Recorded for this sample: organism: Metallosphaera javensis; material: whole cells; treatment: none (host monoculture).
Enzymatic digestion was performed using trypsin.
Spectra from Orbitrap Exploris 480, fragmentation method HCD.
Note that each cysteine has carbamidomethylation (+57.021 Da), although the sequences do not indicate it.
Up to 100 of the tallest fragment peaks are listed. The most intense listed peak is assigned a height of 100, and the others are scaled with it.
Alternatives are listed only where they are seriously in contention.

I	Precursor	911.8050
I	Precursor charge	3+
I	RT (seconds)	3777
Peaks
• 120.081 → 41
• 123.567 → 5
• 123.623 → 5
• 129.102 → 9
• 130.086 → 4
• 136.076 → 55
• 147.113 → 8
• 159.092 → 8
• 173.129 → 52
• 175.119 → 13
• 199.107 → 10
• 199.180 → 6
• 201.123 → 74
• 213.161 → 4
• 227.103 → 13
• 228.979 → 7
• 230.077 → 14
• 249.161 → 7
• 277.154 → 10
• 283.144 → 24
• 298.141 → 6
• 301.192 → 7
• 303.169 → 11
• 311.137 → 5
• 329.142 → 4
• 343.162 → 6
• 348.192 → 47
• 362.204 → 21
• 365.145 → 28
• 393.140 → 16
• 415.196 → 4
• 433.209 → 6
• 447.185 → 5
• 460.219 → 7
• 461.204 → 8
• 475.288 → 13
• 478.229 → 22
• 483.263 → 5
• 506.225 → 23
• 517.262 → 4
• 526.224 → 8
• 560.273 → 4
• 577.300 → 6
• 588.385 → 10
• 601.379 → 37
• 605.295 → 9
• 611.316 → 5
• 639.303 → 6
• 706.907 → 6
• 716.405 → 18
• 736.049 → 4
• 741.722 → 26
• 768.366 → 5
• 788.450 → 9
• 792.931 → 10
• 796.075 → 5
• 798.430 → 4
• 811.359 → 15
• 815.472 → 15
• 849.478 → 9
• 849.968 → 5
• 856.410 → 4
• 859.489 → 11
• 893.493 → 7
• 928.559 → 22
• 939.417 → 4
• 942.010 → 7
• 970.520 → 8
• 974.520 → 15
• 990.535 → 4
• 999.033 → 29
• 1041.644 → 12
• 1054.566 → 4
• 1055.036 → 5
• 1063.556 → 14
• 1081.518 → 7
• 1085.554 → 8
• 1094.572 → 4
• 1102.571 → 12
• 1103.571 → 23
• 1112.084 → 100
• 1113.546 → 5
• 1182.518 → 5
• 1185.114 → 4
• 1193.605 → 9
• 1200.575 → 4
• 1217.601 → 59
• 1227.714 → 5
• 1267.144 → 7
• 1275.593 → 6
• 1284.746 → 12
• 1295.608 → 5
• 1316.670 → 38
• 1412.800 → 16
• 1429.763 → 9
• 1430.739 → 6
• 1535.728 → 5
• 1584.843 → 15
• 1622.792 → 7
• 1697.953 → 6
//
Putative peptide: TVFYPEGGGQLGDQGWLLLDGQRVK [almost certain]
Mass error: +0.3 ppm; Intensity explained: 54%
Ion assignments: F immonium at 120.081, y1-H2O at 129.102, y1-NH3 at 130.086, Y immonium at 136.076, y1 at 147.113, W immonium at 159.092, a2 at 173.129, int PE-CO at 199.107, b2 at 201.123, int PE at 227.103, int FY-CO at 283.144, int FY at 311.137, b3 at 348.192, int YPEG at 447.185, int PEGGGQ at 526.224, y12++ at 706.907, y14++ at 792.931, y22+++ at 796.075, y7 at 815.472, y15++ at 849.478, y8 at 928.559, y17++ at 942.010, y18++ at 970.520, y19++ at 999.033, y9 at 1041.644, y20-NH3++ at 1055.036, y20++ at 1063.556, y21-NH3++ at 1103.571, y21++ at 1112.084, y22-NH3++ at 1185.114, y22++ at 1193.605, y10 at 1227.714, y23++ at 1267.144, y11 at 1284.746, y24++ at 1316.670, y12 at 1412.800, y14 at 1584.843, y15 at 1697.953